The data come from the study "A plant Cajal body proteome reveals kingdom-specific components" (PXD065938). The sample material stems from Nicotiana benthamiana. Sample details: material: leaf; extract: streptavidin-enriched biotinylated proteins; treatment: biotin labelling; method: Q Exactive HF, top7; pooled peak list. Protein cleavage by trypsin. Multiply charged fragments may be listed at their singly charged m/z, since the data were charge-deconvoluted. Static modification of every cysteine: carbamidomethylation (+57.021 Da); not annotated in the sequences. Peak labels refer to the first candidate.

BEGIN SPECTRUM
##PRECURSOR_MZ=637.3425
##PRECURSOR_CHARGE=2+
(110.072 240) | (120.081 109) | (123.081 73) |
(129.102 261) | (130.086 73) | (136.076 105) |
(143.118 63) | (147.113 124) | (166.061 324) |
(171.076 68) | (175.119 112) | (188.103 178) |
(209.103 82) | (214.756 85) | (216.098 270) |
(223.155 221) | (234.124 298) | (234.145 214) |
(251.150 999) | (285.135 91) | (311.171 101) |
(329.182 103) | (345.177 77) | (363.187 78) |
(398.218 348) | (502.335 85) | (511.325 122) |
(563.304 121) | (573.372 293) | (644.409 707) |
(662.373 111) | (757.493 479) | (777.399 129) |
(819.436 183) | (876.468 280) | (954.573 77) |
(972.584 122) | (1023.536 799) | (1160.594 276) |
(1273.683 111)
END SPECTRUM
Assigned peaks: 251.15 = b2, 1023.54 = y9, 398.22 = b3, 876.47 = y8, 1160.59 = y10, 129.10 = y1-H2O, 110.07 = Imm-H, 223.16 = a2, 234.15 = y2, 777.40 = y7, 147.11 = y1, 563.30 = y5, 1273.68 = precursor, 662.37 = y6, 120.08 = Imm-F, 285.14 = internal HF, 363.19 = y3, 345.18 = y3-H2O, 130.09 = y1-NH3
Best match: LHFVDVSIESK - firm
Mods: none; Molecular formula: C58H92N14O18; Theoretical neutral mass: 1272.6714 Da; Precursor mass error: -0.7 ppm; Share of listed intensity explained: 54%; Bond coverage: 9 of 10; Neutral mass: 1272.670 Da; Order not fixed by the main ion series: S7-I8